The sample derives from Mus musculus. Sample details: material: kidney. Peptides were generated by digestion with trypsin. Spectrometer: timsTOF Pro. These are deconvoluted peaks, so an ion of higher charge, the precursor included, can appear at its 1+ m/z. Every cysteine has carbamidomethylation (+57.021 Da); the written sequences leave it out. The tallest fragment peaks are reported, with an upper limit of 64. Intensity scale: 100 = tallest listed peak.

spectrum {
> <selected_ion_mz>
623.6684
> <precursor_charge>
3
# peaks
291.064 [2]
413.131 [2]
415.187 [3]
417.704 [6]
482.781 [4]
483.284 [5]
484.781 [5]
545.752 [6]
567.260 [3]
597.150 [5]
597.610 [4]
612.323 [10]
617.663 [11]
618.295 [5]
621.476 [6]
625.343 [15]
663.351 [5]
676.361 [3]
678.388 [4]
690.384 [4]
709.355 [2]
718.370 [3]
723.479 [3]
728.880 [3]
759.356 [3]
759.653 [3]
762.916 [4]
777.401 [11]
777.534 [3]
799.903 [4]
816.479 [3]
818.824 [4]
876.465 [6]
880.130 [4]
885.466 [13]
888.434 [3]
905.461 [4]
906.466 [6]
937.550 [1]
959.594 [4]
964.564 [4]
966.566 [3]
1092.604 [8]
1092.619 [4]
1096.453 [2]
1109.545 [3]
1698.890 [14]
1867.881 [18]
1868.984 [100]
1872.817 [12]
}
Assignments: 777.401 y7; 905.461 y8 +Q; 728.880 y12 2+; 1698.890 y14 +EL; 885.466 y15 2+ +A; 964.564 b8; 482.781 b8 2+; 1092.604 b9 +Q; 888.434 y8-NH3; 876.465 y15-H2O 2+; 617.663 prec-H2O 3+
Peptide: VAELHSK(hib)LQSSEVEVK, probability 0.35
Observed mass: 1867.983 Da